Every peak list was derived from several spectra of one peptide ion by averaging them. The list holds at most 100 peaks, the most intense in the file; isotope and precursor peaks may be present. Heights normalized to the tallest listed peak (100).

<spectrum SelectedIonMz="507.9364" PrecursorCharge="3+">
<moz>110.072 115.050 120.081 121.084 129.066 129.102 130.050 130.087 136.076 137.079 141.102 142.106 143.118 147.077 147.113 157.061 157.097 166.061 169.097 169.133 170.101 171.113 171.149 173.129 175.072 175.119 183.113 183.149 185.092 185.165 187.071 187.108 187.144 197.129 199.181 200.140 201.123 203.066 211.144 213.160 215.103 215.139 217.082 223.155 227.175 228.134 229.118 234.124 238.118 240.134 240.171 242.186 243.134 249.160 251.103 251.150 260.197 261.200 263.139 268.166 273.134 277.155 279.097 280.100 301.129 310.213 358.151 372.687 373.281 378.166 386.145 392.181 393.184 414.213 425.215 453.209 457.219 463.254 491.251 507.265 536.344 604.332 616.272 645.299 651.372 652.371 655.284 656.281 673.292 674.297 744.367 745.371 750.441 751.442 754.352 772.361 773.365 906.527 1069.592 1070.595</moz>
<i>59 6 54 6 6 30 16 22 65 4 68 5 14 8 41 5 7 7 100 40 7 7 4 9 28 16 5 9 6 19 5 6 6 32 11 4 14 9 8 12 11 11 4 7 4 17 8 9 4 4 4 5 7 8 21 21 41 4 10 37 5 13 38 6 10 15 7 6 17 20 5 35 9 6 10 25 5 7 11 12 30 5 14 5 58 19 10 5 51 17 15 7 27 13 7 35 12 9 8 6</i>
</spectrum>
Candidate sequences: {"DSLHYGVVDYLIK": "secure, 99%"}
Modified residues: none | Molecular formula: C71H108N16O21 | Bonds covered: 10 of 12 | Protein: Transcriptional regulatory protein DcuR (dcuR, P0AD01) | Location: 94-106 | Stretches of unproven order: D1-S2, L3-H4
Interpreted peaks:
Imm-H	110.072
y1-18	129.102
y1-17	130.087
Imm-Y	136.076
Imm-Y iso1	137.079
y1	147.113
a2	175.072
y3(2+)	187.144
b2	203.066
y2-18	242.186
y2	260.197
y2 iso1	261.200
int HYG	358.151
y3	373.281
int VDY	378.166
int DYL	392.181
int DYL iso1	393.184
int LHY	414.213
a4	425.215
b4	453.209
int HYGV	457.219
int VDYL	491.251
y4	536.344
b5	616.272
a6	645.299
y5	651.372
y5 iso1	652.371
b6-18	655.284
b6-18 iso1	656.281
b6	673.292
b6 iso1	674.297
a7	744.367
a7 iso1	745.371
y6	750.441
y6 iso1	751.442
b7-18	754.352
b7	772.361
b7 iso1	773.365
y8	906.527
y9	1069.592
y9 iso1	1070.595

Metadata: The sample material stems from Escherichia coli. The method of fragmentation was HCD.